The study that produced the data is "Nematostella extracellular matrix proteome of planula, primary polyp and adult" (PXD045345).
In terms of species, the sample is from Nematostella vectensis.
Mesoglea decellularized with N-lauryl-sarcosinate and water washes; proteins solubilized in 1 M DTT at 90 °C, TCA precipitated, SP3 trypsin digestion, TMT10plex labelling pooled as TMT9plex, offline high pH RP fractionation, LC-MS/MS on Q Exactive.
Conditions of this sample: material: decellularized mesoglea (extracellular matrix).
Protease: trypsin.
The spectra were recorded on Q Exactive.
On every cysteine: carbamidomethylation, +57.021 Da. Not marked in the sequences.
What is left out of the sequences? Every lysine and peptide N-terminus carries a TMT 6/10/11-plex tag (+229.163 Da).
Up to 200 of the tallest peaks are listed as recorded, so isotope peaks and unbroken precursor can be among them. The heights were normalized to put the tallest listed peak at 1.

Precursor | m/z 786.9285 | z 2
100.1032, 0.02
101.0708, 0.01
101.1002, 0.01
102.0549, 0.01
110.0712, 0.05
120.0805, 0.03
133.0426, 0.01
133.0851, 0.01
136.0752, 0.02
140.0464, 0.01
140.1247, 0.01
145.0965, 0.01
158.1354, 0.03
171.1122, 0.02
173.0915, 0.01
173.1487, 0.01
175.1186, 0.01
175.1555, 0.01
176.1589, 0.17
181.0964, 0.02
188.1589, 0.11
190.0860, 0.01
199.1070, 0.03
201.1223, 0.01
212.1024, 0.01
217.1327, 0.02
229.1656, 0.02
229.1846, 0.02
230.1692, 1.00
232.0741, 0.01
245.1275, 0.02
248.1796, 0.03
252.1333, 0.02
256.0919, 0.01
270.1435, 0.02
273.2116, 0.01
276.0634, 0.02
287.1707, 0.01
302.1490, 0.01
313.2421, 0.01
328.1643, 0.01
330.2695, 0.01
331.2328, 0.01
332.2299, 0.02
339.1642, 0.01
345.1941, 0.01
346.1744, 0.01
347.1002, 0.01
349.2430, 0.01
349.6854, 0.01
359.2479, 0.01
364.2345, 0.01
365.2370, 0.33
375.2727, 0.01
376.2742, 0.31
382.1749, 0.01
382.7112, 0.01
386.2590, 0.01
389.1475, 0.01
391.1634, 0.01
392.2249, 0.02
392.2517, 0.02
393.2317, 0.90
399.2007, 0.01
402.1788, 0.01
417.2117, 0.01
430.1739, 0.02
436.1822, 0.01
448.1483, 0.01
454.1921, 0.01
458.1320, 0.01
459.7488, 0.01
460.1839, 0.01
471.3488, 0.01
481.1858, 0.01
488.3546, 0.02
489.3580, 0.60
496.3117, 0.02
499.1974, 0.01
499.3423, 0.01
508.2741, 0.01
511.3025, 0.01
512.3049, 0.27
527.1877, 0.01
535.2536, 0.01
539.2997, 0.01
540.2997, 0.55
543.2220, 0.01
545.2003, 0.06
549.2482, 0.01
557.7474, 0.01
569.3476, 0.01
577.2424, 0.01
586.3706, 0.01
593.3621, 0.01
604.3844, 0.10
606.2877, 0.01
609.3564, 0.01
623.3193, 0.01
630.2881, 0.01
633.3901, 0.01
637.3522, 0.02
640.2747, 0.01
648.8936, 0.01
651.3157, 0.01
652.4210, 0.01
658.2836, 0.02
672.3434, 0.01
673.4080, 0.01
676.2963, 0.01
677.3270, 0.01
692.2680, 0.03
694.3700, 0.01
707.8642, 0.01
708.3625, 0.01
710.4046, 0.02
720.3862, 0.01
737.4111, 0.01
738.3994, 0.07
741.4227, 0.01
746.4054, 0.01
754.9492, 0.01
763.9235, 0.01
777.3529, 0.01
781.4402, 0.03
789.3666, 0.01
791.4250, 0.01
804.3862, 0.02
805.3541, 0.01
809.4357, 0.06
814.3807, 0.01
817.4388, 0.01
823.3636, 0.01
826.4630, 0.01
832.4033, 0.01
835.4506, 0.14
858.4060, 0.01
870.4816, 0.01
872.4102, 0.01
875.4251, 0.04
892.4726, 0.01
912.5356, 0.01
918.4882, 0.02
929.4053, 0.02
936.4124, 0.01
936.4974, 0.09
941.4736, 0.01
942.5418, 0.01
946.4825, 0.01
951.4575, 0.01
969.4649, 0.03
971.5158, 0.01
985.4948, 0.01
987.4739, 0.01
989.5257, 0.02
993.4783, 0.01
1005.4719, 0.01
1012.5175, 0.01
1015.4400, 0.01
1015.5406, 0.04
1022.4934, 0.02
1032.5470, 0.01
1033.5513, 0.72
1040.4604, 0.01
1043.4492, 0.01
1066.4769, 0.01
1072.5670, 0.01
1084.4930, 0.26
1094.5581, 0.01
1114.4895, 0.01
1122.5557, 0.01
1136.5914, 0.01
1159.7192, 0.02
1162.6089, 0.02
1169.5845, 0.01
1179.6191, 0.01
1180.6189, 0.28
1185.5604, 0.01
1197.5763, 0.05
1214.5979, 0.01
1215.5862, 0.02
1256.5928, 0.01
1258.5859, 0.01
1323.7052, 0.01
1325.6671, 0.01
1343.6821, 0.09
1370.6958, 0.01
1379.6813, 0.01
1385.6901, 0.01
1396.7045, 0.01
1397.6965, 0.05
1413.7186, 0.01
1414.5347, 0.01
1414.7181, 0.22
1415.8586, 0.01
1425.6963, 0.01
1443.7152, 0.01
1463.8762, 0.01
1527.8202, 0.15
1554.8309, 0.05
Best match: YFPTACDLK
Match probability: 99%
Mods: only the fixed ones; Molecular formula: C67[13C]8H115N13[15N]2O19S; Theoretical neutral mass: 1571.8423 Da; Error: +0.1 ppm; Explained intensity: 77%; Protein match: MACPF domain-containing protein (NEMVEDRAFT_v1g196263, A7RF41); Position in protein: 655-663; Taxon: Nematostella vectensis
Peak assignments:
imm F	120.0805
imm C(cam)	133.0426
imm Y	136.0752
int. TA-CO	145.0965
int. PT-CO	171.1122
int. TA	173.0915
int. PT-H2O	181.0964
int. PT	199.1070
int. FP-CO	217.1327
tag ion	230.1692
int. AC	232.0741
int. FP	245.1275
int. PTA-H2O	252.1333
int. PTA	270.1435
int. CD	276.0634
int. FPT-H2O	328.1643
int. FPT	346.1744
int. ACD	347.1002
y(1)-NH3	359.2479
a(1)	365.2370
y(1)	376.2742
y(4)++	382.7112
int. CDL	389.1475
b(1)	393.2317
int. FPTA	417.2117
int. PTAC	430.1739
int. TACD	448.1483
y(6)-H2O++	459.7488
int. ACDL	460.1839
y(2)-H2O	471.3488
y(2)	489.3580
y(7)-H2O++	508.2741
a(2)	512.3049
b(2)	540.2997
int. PTACD	545.2003
y(3)-H2O	586.3706
y(3)	604.3844
a(3)	609.3564
b(3)	637.3522
int. PTACDL	658.2836
a(4)	710.4046
b(4)-H2O	720.3862
b(4)	738.3994
y(4)-H2O	746.4054
a(5)	781.4402
b(5)-H2O	791.4250
b(5)	809.4357
y(5)-H2O	817.4388
y(5)	835.4506
y(6)-H2O	918.4882
y(6)	936.4974
a(6)	941.4736
b(6)-H2O	951.4575
b(6)	969.4649
y(7)-H2O	1015.5406
y(7)	1033.5513
b(7)-H2O	1066.4769
b(7)	1084.4930
y(8)-H2O	1162.6089
a(8)	1169.5845
y(8)	1180.6189
b(8)	1197.5763